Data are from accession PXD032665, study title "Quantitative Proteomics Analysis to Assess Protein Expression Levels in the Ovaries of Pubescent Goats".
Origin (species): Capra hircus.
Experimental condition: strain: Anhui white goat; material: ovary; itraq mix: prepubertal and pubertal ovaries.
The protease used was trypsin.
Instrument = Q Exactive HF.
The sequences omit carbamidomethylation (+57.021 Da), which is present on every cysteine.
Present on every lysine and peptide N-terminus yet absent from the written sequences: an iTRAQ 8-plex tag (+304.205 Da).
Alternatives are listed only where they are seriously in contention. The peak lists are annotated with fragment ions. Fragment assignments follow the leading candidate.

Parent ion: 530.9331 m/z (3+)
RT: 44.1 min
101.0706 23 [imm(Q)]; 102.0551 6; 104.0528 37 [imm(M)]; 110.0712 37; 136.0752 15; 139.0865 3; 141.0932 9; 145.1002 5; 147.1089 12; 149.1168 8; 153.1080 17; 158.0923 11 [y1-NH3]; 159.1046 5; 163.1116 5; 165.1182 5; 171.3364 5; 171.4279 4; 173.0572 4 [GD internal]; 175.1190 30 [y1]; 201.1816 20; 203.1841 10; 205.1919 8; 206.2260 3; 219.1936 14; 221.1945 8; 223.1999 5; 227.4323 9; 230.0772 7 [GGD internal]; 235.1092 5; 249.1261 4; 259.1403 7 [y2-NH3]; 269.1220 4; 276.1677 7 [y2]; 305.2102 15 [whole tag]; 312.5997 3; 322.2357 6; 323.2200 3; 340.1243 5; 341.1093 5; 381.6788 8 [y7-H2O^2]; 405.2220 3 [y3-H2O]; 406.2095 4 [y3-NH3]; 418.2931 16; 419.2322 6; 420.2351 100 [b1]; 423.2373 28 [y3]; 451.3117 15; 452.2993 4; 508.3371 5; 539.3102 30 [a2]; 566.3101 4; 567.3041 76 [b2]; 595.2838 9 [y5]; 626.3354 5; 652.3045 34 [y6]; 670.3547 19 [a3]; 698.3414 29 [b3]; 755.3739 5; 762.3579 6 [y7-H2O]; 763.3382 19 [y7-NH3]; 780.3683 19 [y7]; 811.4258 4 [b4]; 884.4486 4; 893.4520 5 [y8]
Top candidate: DFMIQGGDFTR
Confidence: high
Also possible: none
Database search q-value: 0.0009
Precursor neutral mass: 1589.777 Da
Residues whose order the peaks leave open: G7-D8